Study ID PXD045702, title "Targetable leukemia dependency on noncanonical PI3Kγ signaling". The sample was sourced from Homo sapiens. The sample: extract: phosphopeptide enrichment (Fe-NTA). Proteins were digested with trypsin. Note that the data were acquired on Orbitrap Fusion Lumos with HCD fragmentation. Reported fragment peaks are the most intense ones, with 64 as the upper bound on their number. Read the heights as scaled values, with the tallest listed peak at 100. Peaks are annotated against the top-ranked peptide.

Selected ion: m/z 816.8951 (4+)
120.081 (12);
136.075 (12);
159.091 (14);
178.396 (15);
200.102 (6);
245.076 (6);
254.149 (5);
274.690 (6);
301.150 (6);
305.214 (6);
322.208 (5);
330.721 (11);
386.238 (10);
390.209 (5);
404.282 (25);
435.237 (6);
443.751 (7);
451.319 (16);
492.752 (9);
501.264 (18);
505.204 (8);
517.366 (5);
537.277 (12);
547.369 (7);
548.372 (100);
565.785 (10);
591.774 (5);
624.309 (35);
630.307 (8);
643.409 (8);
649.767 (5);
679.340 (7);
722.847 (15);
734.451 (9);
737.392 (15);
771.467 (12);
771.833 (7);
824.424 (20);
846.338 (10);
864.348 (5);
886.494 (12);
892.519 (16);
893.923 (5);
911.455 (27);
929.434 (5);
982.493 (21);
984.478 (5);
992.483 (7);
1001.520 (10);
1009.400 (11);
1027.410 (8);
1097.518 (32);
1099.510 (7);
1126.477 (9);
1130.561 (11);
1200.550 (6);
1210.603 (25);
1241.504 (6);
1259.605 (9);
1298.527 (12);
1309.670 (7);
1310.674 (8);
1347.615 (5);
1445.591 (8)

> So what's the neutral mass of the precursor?
It comes to 3263.551 Da, via (m/z − 1.00728) × 4.

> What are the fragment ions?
{"390.209": "y3+ +NTR", "537.277": "y4+ +F", "624.309": "y5+ +S", "737.392": "y6+ +L", "824.424": "y7+ +S", "911.455": "y8+ +S", "982.493": "y9+ +A", "1097.518": "y10+ +D", "1210.603": "y11+ +L", "1309.670": "y12+ +V", "404.282": "b1+ +(+304.21)-V", "517.366": "b2+ +L", "984.478": "b6+", "643.409": "b4-H3PO4+", "771.467": "b5-H3PO4+", "886.494": "b6-H3PO4+", "1001.520": "b7-H3PO4+", "1130.561": "b8-H3PO4+", "1259.605": "b9-H3PO4+", "200.102": "internal-AQ", "245.076": "internal-DE", "301.150": "internal-TAQ", "120.081": "imm. F", "305.214": "cleaved tag", "1310.674": "y12+ isotope"}

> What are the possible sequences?
(+304.21)-VLS(+79.97)GQDDEEQGLTAQVLDASSLSFNTR
Certainty: 0.99

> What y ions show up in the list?
y3, y4, y5, y6, y7, y8, y9, y10, y11 and y12.

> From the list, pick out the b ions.
b1, b2 and b6.

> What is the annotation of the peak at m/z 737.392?
At m/z 737.392: y6+, corresponding to the last 6 residues (LSFNTR), charge 1+.

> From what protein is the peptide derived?
Vesicle transport protein SFT2A (SFT2D1, Q8WV19), residues 7 to 33.